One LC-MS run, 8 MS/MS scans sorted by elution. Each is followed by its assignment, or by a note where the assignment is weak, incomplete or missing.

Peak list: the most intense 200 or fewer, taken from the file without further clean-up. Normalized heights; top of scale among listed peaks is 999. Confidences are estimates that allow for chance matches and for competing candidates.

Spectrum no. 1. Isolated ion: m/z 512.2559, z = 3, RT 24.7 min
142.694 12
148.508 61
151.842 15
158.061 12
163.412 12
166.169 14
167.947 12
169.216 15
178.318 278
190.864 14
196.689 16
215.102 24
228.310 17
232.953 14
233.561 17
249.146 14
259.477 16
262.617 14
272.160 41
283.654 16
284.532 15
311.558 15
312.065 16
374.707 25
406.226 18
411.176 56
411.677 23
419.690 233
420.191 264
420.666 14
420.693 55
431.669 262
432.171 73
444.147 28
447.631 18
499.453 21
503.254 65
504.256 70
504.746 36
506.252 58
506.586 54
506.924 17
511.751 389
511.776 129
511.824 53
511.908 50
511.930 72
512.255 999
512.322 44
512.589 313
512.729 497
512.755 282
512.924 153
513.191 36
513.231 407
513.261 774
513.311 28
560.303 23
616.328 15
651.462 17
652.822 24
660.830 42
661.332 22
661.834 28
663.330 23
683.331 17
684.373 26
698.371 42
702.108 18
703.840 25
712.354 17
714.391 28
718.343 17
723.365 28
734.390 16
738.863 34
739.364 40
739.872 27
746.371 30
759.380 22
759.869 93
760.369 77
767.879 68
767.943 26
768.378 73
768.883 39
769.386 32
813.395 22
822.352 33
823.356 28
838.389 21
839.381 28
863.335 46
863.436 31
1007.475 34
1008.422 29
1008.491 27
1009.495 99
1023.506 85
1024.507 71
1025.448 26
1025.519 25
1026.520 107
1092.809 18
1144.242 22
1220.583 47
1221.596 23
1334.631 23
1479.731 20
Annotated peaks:
512.255	p^3+
512.589	p^3+ iso1
512.924	p^3+ iso2
768.378	p^2+ iso1
767.879	p^2+
506.252	p-H2O^3+
506.586	p-H2O^3+ iso1
1220.583	c10
698.371	z6
660.830	y11^2+
768.883	p^2+ iso2
769.386	p^2+ iso3
661.834	y11^2+ iso2
714.391	y6
723.365	c6
215.102	b2
652.822	z11^2+
1221.596	c10 iso1
1334.631	c11
560.303	c5
661.332	y11^2+ iso1
813.395	z7
838.389	c7
718.343	y12^2+
506.924	p-H2O^3+ iso2
ID: VDTINYDRPENAK (prob. 90%)
Mods: none; Chemical formula: C65H103N19O24

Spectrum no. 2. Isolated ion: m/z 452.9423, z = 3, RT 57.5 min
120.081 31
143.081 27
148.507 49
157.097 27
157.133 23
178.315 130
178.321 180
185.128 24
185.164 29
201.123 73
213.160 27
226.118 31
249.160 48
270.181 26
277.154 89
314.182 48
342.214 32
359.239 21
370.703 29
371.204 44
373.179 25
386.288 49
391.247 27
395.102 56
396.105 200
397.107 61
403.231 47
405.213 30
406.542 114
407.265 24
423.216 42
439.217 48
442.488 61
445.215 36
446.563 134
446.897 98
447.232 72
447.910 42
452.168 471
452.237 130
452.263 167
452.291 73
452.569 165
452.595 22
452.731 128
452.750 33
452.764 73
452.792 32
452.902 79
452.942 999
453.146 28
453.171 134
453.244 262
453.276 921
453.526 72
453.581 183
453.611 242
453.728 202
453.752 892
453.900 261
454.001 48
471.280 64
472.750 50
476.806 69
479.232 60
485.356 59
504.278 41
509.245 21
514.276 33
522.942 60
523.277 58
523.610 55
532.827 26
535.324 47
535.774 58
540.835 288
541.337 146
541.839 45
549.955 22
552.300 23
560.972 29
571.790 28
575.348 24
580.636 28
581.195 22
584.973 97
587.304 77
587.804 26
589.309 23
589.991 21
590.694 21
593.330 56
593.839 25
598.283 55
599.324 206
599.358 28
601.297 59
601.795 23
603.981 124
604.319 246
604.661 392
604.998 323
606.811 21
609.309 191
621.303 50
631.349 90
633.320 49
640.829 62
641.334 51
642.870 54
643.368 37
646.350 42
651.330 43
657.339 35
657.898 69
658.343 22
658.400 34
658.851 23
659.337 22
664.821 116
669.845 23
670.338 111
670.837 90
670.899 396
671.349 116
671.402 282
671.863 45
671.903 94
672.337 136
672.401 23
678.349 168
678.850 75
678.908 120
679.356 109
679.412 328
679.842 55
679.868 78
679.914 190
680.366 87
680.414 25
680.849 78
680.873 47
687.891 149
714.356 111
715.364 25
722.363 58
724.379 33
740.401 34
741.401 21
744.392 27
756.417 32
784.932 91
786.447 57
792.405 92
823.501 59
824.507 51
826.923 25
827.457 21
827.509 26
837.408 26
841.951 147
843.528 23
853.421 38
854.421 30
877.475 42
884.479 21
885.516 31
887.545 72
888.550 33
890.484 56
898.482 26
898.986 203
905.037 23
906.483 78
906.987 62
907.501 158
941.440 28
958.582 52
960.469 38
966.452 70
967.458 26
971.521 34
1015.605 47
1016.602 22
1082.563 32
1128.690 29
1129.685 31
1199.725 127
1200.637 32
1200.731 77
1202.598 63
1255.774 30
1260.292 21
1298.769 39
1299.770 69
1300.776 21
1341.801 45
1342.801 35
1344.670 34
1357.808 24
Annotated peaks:
452.942	p^3+
540.835	y10^2+
541.337	y10^2+ iso1
1199.725	c11
678.908	p^2+
277.154	b2
1200.731	c11 iso1
887.545	c7
476.806	y9^2+
471.280	z5
823.501	z8
958.582	c8
824.507	z8+H
249.160	a2
1015.605	c9
535.324	c4
541.839	y10^2+ iso2
888.550	c7 iso1
342.214	y7^2+
1129.685	c10 iso1
405.213	b3
1128.690	c10
532.827	z10^2+
1016.602	c9 iso1
359.239	y3
ID: YIQLRPVAGIAR (prob. 99%)
Mods: none; Chemical formula: C62H105N19O15

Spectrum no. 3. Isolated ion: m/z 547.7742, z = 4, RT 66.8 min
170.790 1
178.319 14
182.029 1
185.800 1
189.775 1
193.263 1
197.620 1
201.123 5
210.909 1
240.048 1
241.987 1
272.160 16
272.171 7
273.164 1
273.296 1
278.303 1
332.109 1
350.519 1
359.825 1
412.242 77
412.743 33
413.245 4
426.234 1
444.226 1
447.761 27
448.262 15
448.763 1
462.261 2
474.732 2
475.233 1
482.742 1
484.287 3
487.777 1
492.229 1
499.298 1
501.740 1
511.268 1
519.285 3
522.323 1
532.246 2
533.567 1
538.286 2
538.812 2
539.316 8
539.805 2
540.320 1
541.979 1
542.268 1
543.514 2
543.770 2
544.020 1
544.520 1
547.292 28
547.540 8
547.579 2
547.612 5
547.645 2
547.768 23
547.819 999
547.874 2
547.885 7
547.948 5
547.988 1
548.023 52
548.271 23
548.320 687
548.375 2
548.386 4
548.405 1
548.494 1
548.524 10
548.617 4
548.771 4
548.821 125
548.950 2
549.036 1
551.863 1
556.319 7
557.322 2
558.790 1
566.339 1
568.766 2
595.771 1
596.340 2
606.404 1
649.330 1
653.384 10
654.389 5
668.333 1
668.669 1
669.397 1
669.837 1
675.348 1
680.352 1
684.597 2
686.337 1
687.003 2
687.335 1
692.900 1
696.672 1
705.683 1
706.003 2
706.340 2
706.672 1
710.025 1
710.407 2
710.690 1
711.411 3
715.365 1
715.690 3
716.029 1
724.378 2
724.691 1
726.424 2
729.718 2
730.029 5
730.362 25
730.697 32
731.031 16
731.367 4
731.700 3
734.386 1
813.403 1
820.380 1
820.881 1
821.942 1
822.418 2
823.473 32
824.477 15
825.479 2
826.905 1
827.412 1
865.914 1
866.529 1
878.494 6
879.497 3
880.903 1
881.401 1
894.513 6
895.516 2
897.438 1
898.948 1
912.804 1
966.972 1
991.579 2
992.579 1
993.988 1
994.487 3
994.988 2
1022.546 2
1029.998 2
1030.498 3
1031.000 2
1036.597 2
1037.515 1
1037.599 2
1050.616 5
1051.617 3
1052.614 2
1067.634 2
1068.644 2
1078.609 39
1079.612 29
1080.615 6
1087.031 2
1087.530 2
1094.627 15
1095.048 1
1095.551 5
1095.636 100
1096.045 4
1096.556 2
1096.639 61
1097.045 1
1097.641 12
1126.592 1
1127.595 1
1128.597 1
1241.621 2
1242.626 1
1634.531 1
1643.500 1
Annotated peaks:
547.768	p^4+
730.029	p^3+
1030.498	c19^2+ iso1
687.003	c19^3+
1029.998	c19^2+
474.732	z9^2+
568.766	y11^2+
543.514	p-NH3^4+
538.286	z5
1241.621	c11
1031.000	c19^2+ iso2
543.770	p-NH3^4+ iso1
532.246	z10^2+
668.333	y18^3+
1127.595	c10 iso1
897.438	c17^2+
1126.592	c10
881.401	z16^2+ iso1
1128.597	c10 iso2
880.903	z16^2+
820.881	y15^2+ iso1
820.380	y15^2+
993.988	z18^2+
668.669	y18^3+ iso1
566.339	c5
675.348	z6
705.683	z19^3+
544.020	p-NH3^4+ iso2
475.233	z9^2+ iso1
1242.626	c11 iso1
482.742	y9^2+
687.335	c19^3+ iso1
ID: GQLLHEFNLGDAAMHAAHQK (prob. 90%)
Mods: none; Chemical formula: C95H146N30O28S
Likely also present: SLAPGLGNIPR, 2+, precursor 547.82. Ions: b2 201.123, b3 272.160, y2 272.171, b5 426.234, y4 499.298, b6 539.316, y5 556.319, b7 596.340, y7 726.424, y8 823.473, y9 894.513

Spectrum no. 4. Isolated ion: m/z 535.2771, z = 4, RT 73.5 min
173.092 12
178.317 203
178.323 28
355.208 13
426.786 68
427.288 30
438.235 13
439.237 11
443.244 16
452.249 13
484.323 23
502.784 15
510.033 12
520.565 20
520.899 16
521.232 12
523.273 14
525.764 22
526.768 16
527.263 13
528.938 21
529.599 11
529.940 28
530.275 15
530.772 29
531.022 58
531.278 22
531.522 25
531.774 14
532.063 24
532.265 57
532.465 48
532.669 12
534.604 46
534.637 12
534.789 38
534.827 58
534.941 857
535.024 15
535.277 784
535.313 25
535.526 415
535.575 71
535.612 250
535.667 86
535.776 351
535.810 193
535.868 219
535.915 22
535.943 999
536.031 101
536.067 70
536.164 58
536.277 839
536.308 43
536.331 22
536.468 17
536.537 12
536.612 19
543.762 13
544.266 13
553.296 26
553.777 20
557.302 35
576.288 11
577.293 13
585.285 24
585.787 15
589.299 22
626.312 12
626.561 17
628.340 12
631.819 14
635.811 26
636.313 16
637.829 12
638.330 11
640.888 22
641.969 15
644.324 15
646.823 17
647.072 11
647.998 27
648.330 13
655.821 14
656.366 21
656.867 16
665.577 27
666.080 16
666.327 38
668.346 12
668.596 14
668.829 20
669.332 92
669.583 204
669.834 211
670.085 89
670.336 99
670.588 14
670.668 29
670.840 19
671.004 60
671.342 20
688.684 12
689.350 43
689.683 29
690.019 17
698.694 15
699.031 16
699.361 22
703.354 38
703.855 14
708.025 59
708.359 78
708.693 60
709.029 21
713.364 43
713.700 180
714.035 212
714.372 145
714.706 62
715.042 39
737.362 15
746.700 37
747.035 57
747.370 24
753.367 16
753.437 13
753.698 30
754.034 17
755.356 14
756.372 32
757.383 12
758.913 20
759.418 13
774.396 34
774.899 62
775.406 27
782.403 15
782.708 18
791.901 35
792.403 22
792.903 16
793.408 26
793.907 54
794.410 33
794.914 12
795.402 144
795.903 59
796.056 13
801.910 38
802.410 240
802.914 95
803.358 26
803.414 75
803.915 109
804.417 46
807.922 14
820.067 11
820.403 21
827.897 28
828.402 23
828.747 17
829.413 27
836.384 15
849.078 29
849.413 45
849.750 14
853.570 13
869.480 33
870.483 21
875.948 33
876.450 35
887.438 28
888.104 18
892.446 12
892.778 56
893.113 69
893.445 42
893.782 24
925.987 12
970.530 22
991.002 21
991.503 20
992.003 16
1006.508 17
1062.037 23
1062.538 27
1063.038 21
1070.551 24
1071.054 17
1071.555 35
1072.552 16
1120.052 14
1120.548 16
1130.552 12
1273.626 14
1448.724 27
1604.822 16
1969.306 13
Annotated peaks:
535.277	p^4+
535.526	p^4+ iso1
531.022	p-NH3^4+
713.364	p^3+
557.302	c5
791.901	z14^2+
876.450	c16^2+ iso1
875.948	c16^2+
869.480	c8
530.772	p-H2O^4+
793.408	z14^2+ iso3
635.811	z11^2+
585.285	z10^2+
792.403	z14^2+ iso1
531.278	p-NH3^4+ iso1
970.530	c9
991.002	c18^2+
656.366	c12^2+
870.483	c8 iso1
991.503	c18^2+ iso1
656.867	c12^2+ iso1
992.003	c18^2+ iso2
792.903	z14^2+ iso2
636.313	z11^2+ iso1
585.787	z10^2+ iso1
544.266	y9^2+ iso1
543.762	y9^2+
628.340	c6
ID: QAKPDAQLTVIEGMNHVMR (prob. 90%)
Mods: none; Chemical formula: C90H152N28O28S2

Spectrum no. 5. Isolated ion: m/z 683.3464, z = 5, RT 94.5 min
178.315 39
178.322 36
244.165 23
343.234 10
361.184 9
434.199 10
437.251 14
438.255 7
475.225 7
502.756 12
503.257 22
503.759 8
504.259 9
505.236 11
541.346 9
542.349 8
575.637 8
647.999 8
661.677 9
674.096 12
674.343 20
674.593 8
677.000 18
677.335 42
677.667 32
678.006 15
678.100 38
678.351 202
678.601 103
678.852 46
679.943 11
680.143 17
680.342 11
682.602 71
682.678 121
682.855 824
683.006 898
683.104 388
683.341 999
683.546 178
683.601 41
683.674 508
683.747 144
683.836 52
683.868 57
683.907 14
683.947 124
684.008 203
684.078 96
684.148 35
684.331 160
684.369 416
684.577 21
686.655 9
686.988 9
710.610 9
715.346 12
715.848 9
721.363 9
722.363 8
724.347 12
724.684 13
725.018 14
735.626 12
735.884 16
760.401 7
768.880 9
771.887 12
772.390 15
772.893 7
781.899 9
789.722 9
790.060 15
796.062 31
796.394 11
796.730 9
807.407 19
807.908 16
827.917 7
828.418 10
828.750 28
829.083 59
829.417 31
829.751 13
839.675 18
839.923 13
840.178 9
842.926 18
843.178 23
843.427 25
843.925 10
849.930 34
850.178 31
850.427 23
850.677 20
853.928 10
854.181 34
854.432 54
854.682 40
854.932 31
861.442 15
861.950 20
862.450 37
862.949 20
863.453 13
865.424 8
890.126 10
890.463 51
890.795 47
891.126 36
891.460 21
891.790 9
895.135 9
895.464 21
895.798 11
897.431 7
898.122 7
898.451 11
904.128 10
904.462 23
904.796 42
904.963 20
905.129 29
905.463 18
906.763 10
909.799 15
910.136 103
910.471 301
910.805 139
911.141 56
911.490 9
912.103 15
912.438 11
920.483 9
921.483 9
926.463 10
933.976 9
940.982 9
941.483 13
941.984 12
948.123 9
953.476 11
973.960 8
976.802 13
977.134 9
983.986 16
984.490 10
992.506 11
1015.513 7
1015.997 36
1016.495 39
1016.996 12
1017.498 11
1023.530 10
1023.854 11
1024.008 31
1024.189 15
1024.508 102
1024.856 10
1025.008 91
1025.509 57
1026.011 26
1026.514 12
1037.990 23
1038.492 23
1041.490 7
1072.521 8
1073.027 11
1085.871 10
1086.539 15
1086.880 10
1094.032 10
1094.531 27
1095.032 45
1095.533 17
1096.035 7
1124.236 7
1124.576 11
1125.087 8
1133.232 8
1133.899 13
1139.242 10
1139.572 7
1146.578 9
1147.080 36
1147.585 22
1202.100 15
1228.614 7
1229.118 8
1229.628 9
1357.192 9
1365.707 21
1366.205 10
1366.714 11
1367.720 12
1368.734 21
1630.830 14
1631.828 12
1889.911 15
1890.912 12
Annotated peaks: no ion series assigned
ID: no peptide assigned

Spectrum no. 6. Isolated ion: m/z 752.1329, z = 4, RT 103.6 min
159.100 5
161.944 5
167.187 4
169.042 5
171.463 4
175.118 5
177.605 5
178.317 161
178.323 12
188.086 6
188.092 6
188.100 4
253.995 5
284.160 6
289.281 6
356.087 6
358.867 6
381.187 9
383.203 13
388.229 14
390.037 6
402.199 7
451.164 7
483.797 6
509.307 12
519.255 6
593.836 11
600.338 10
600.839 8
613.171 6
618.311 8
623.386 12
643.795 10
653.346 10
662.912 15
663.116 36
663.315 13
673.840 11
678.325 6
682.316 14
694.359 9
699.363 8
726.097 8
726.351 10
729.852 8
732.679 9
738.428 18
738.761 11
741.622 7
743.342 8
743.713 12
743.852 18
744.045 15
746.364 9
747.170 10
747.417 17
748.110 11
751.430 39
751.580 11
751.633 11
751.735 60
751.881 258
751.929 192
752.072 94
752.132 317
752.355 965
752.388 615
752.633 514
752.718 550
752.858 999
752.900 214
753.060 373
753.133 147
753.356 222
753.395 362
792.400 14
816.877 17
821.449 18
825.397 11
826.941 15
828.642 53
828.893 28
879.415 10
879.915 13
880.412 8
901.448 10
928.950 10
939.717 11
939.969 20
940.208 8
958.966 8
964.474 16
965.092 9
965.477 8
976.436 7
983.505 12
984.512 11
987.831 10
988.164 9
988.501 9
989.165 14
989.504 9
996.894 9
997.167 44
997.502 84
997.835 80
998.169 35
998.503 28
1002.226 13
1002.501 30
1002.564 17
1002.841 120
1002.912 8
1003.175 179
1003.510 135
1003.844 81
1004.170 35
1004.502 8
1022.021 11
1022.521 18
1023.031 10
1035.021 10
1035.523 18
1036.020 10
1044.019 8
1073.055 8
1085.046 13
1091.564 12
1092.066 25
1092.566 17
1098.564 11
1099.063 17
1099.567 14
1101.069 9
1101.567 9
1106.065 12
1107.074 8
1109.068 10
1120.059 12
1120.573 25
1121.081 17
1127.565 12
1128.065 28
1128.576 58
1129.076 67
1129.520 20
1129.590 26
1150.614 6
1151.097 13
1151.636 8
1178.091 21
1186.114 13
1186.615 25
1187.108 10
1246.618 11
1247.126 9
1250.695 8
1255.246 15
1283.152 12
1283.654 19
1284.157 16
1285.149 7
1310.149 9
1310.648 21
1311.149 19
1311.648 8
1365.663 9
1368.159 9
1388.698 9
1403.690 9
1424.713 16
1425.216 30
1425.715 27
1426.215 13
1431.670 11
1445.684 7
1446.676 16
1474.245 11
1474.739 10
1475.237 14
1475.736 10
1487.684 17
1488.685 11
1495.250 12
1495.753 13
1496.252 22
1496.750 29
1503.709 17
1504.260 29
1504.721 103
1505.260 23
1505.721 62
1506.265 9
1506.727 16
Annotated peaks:
752.388	p^4+ iso1
752.633	p^4+ iso2
752.132	p^4+
1425.216	c27^2+ iso1
1002.501	p^3+
1425.715	c27^2+ iso2
1186.615	c22^2+ iso1
1092.066	z21^2+ iso1
1310.648	z25^2+ iso1
1311.149	z25^2+ iso2
1283.654	c24^2+ iso1
1022.521	c18^2+ iso1
1035.523	z20^2+ iso1
1092.566	z21^2+ iso2
1284.157	c24^2+ iso2
964.474	z10
1424.713	c27^2+
388.229	c3
1186.114	c22^2+
1426.215	c27^2+ iso3
879.915	z17^2+ iso1
1091.564	z21^2+
1283.152	c24^2+
825.397	c7
1022.021	c18^2+
653.346	c5
1187.108	c22^2+ iso2
1035.021	z20^2+
879.415	z17^2+
1023.031	c18^2+ iso2
1036.020	z20^2+ iso2
928.950	z18^2+
1101.069	c20^2+
1101.567	c20^2+ iso1
1310.149	z25^2+
1311.648	z25^2+ iso3
729.852	y14^2+
965.477	z10+H
880.412	z17^2+ iso2
618.311	b5-H2O
678.325	z13^2+
159.100	z1
175.118	y1
ID: VRDQHDGLVIVEVSSYLDTGVAHGEPGR (prob. 99%)
Mods: none; Chemical formula: C129H205N39O44

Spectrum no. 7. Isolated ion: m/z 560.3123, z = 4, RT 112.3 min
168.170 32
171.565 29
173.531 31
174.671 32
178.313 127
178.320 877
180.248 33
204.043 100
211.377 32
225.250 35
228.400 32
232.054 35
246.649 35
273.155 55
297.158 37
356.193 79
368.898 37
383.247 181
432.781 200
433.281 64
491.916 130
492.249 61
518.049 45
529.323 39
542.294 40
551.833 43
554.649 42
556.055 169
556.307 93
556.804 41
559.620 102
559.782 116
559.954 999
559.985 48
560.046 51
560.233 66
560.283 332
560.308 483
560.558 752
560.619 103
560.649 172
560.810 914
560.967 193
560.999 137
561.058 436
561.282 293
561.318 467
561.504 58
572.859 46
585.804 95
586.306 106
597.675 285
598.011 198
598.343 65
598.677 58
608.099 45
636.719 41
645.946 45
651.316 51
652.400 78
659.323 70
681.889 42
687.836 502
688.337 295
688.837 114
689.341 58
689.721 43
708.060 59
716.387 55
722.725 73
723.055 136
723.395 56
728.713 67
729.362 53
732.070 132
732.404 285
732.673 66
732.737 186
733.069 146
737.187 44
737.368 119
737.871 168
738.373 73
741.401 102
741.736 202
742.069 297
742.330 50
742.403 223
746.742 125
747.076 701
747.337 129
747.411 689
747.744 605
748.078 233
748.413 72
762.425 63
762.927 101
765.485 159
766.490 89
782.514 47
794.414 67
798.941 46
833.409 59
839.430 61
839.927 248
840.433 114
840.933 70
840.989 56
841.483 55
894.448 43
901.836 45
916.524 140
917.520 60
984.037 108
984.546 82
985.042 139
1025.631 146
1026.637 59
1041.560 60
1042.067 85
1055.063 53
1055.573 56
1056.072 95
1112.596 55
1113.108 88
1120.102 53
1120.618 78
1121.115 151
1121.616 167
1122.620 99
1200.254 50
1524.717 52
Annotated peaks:
560.810	p^4+ iso2
560.558	p^4+ iso1
687.836	y13^2+
560.308	p^4+
561.058	p^4+ iso3
688.337	y13^2+ iso1
732.404	y6
556.055	p-NH3^4+
765.485	b8
1025.631	c11
985.042	z19^2+ iso2
491.916	y14^3+
746.742	p^3+
688.837	y13^2+ iso2
984.037	z19^2+
1056.072	c21^2+ iso2
556.307	p-NH3^4+ iso1
766.490	b8 iso1
984.546	z19^2+ iso1
356.193	z3+H
652.400	b7
659.323	y12^2+
492.249	y14^3+ iso1
1026.637	c11 iso1
689.341	y13^2+ iso3
1055.573	c21^2+ iso1
273.155	c3
716.387	z6
1055.063	c21^2+
651.316	z12^2+
782.514	c8
ID: TPGLAVILVGSDPASQVYVSHK (prob. 90%)
Mods: none; Chemical formula: C101H164N26O31

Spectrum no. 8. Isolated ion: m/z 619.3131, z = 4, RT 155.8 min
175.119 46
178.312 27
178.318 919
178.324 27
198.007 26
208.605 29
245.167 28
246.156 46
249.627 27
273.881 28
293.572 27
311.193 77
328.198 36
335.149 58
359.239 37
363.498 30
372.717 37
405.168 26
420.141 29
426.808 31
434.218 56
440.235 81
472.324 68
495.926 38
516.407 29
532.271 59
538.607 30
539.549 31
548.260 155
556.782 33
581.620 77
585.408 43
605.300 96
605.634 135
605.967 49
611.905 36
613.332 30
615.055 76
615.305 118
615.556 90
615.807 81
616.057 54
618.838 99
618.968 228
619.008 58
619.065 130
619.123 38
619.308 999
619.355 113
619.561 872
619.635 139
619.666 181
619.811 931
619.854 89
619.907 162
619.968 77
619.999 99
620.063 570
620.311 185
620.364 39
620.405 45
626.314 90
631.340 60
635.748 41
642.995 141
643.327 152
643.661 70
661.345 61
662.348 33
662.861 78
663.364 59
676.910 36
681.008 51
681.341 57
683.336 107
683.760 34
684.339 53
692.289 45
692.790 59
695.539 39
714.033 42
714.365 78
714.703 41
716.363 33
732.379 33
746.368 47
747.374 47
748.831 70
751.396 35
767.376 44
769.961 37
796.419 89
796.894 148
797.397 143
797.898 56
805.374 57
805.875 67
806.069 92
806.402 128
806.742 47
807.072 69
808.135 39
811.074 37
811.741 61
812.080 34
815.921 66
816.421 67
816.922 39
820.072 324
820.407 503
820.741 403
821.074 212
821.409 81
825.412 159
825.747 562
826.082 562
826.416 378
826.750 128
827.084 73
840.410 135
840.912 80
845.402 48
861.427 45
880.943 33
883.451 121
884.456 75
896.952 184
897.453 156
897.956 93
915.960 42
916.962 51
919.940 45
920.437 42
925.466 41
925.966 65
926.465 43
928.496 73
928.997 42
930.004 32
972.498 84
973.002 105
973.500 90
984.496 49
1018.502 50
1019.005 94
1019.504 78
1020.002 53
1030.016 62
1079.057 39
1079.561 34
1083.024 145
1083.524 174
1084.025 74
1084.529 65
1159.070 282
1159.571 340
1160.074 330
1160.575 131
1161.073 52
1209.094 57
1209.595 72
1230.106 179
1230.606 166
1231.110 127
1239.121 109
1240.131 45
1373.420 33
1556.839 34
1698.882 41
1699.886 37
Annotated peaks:
619.308	p^4+
619.811	p^4+ iso2
619.561	p^4+ iso1
1159.571	z10+H
1159.070	c20^2+
896.952	z16^2+
1083.524	z19^2+ iso1
1230.606	z11+H
825.412	p^3+
897.453	z16^2+ iso1
548.260	y4
643.327	b17^3+ iso1
796.894	z14^2+
1083.024	z19^2+
797.397	z14^2+ iso1
642.995	b17^3+
840.410	z15^2+
605.634	b16^3+ iso1
1160.575	z10+H iso1
883.451	c7
615.305	b10^2+
683.336	c5
973.002	c17^2+ iso1
605.300	b16^3+
1019.005	z18^2+ iso1
897.956	z16^2+ iso2
973.500	c17^2+ iso2
626.314	c4
796.419	c6
972.498	c17^2+
440.235	c3
615.807	b10^2+ iso1
840.912	z15^2+ iso1
1019.504	z18^2+ iso2
714.365	b19^3+ iso1
311.193	c2
581.620	b15^3+
615.055	p-NH3^4+
884.456	c7 iso1
1084.025	z19^2+ iso2
643.661	b17^3+ iso2
1084.529	z19^2+ iso3
925.966	z17^2+ iso1
661.345	y5
335.149	y2
681.341	b18^3+ iso1
434.218	y3
797.898	z14^2+ iso2
684.339	c5 iso1
1020.002	z18^2+ iso3
681.008	b18^3+
1018.502	z18^2+
605.967	b16^3+ iso2
984.496	c8
845.402	z7
746.368	z13^2+
175.119	y1
861.427	y7
767.376	b20^3+
926.465	z17^2+ iso2
714.033	b19^3+
915.960	c16^2+
714.703	b19^3+ iso2
925.466	z17^2+
1079.057	c19^2+
751.396	c13^2+
1079.561	c19^2+ iso1
662.348	y5 iso1
716.363	z6
732.379	y6
538.607	b14^3+
ID: HREWGLSTYVAALEEALNVC(+57.02)R (prob. 99%)
Mods: carbamidomethylation on C20; Chemical formula: C108H168N32O33S

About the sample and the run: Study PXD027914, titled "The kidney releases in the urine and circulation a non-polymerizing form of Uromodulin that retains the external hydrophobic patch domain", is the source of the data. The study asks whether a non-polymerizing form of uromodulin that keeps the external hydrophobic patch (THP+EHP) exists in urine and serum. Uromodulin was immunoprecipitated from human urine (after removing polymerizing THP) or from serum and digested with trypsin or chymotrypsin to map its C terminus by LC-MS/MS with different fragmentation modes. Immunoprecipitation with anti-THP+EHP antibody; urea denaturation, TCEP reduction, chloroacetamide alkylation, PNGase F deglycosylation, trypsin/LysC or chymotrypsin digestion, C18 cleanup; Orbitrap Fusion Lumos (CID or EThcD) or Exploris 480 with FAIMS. Sample details: organism: Homo sapiens; method: Orbitrap Fusion Lumos, trypsin digest, EThcD. The protein sample was treated with trypsin for digestion. Peptides were fragmented with EThcD.